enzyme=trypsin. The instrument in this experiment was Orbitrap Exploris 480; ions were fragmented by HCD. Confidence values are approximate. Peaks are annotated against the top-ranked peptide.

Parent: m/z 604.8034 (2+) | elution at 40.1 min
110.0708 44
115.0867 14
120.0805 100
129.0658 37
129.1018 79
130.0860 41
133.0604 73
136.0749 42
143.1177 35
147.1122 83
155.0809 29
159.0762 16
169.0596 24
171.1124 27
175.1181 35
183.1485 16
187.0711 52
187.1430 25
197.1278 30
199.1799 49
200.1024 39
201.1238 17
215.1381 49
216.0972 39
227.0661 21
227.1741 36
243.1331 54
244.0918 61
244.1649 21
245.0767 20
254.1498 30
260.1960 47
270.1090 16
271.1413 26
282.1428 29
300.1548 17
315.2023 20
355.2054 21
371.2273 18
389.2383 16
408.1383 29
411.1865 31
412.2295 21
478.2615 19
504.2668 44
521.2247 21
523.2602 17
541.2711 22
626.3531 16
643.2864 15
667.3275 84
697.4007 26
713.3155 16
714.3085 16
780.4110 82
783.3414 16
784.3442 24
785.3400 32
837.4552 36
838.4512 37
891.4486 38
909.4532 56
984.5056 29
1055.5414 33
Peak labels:
y1	147.1122
y2	260.1960
y3	389.2383
y4	504.2668
y5	667.3275
y6	780.4110
y7	909.4532
b2	187.0711
b3	300.1548
y1-H2O	129.1018
y1-NH3	130.0860
y3-H2O	371.2273
y7-H2O	891.4486
b2-H2O	169.0596
b3-H2O	282.1428
b4-H2O	411.1865
a2	159.0762
int. YDE	408.1383
int. ELYD	521.2247
imm(Y)	136.0749
Leading candidate: EGLELYDELK
P(correct): 99%
Not ruled out: -
Modified residues: none
Cleavages seen: 8 of 9
Measured neutral mass: 1207.592 Da
Residues whose order the peaks leave open: E1-G2
Probably co-isolated: DQASQLLAGTEATLGHAK [z=3] - b2 244.0918, y3 355.2054, y4 412.2295, y7 697.4007, y10 984.5056, y11 1055.5414